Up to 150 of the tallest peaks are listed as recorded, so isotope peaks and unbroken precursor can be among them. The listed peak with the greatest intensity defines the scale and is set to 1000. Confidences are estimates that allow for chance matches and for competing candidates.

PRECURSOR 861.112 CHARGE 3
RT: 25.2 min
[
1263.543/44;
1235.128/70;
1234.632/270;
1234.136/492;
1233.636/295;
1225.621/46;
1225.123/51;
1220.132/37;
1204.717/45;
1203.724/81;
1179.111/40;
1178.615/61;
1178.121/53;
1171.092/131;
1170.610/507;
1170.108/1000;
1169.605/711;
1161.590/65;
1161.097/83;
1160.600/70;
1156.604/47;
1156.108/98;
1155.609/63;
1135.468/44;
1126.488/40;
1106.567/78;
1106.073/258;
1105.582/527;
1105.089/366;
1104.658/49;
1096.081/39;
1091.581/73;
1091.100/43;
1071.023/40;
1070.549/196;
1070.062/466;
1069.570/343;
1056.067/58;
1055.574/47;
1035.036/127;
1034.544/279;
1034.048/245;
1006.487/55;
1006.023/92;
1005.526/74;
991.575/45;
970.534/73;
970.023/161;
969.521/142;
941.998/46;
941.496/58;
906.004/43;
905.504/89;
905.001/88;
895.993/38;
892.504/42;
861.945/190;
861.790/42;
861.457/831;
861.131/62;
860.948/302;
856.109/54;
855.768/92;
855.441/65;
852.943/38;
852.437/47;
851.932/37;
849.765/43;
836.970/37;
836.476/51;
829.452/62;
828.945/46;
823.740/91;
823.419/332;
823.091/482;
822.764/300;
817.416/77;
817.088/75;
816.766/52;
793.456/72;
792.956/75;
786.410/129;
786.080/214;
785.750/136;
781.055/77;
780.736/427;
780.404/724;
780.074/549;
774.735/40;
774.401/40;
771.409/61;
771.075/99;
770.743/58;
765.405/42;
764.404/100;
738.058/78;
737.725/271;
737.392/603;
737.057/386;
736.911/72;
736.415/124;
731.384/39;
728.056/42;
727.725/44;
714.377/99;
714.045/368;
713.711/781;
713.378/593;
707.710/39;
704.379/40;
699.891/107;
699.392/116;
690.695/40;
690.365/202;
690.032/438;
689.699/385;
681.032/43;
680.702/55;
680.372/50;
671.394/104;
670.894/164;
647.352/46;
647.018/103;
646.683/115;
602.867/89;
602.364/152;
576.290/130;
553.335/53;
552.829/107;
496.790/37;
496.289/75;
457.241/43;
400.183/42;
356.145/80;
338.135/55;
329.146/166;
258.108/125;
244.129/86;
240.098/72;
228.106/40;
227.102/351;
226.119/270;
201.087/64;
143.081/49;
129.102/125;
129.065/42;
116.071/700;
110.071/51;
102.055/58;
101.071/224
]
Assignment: AAGEKHGIKVIVHMLSHEEAAEQP
Confidence in the match: 50%
Alternatives: AAGEKHGLKVIVHMLSHEEAAEQP, 50%
I/L variants: identical fragment masses.
Fragment assignments, taking the likeliest candidate:
imm. Q: 101.071
imm. E: 102.055
imm. H: 110.071
y1: 116.071
int(AG): 129.065
b2: 143.081
int(EA): 201.087
y2-H2O: 226.119
y2-NH3: 227.102
y2-NH3 13C: 228.106
int(EQ-H2O): 240.098
y2: 244.129
int(EQ): 258.108
b4: 329.146
y3-NH3: 356.145
int(AAEQ): 400.183
b5: 457.241
b10 2+: 496.289
b10 2+ 13C: 496.790
b11 2+: 552.829
b11 2+ 13C: 553.335
b6-H2O: 576.290
b12 2+: 602.364
b12 2+ 13C: 602.867
b13 2+: 670.894
b13 2+ 13C: 671.394
b14 2+: 736.415
b14 2+ 13C: 736.911
b8: 764.404
b8 13C: 765.405
b15 2+: 792.956
b15 2+ 13C: 793.456
b16 2+: 836.476
precursor-NH3 3+: 855.441
precursor-NH3 3+ 13C: 855.768
precursor-NH3 3+ 13C2: 856.109
b9: 892.504
b17-H2O 2+: 895.993
b17 2+: 905.001
b17 2+ 13C: 905.504
b17 2+ 13C2: 906.004
b18 2+: 969.521
b18 2+ 13C: 970.023
b10: 991.575
b19 2+: 1034.048
b19 2+ 13C: 1034.544
b20 2+: 1069.570
b21-H2O 2+: 1096.081
b11: 1104.658
b21 2+: 1105.089
b21 2+ 13C: 1105.582
b22-H2O 2+: 1160.600
b22-H2O 2+ 13C: 1161.097
b22-H2O 2+ 13C2: 1161.590
b22 2+: 1169.605
b22 2+ 13C: 1170.108
b22 2+ 13C2: 1170.610
b12: 1203.724
b12 13C: 1204.717
y22 2+: 1220.132
b23-NH3 2+: 1225.123
b23-NH3 2+ 13C: 1225.621
b23 2+: 1233.636
b23 2+ 13C: 1234.136
b23 2+ 13C2: 1234.632
b23 2+ 13C3: 1235.128

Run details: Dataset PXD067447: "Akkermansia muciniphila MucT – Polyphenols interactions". Species: Akkermansia muciniphila ATCC BAA-835. Recorded for this sample: strain: MucT (ATCC BAA-835); material: cells; medium: basal medium; treatment: vehicle control; time: 21 h. Proteolysis: trypsin. Instrument used: Orbitrap Exploris 480. Fragmentation used: HCD.